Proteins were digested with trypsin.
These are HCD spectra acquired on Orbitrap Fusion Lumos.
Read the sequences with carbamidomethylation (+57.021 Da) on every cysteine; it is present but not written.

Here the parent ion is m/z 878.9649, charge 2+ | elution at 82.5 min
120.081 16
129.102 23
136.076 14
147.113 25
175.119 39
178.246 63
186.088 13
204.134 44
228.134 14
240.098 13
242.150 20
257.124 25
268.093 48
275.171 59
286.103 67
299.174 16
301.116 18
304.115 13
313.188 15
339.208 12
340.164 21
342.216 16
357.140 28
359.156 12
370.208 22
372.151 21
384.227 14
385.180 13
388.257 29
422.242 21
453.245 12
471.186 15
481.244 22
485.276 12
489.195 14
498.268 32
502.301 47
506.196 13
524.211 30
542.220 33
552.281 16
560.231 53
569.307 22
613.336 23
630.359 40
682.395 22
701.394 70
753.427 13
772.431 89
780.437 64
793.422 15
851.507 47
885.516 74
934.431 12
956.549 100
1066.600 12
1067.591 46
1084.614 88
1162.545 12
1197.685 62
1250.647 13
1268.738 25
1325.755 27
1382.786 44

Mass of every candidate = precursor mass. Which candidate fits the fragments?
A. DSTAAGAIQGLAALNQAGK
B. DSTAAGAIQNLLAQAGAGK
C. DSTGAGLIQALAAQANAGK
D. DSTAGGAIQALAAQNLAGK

Candidate D, DSTAGGAIQALAAQNLAGK. b and y ion matches: 9 for A, 5 for B, 8 for C and 18 for D.

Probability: 99%
Interpreted peaks:
956.549	y10
772.431	y8
1084.614	y11
885.516	y9
701.394	y7
286.103	b3-H2O
1197.685	y12
275.171	y3
560.231	b7
502.301	y5
1067.591	y11-NH3
204.134	y2
1382.786	y15
630.359	y6
542.220	b7-H2O
388.257	y4
357.140	b4-H2O
1325.755	y14
257.124	int. AGGA
1268.738	y13
147.113	y1
129.102	y1-H2O
613.336	y6-NH3
370.208	int. GAIQ
242.150	int. IQ
299.174	int. NLA
471.186	b6-H2O
313.188	int. AIQ
228.134	int. NL
489.195	b6
384.227	int. AIQA
186.088	int. AGG
304.115	b3
385.180	int. AAQN
485.276	y5-NH3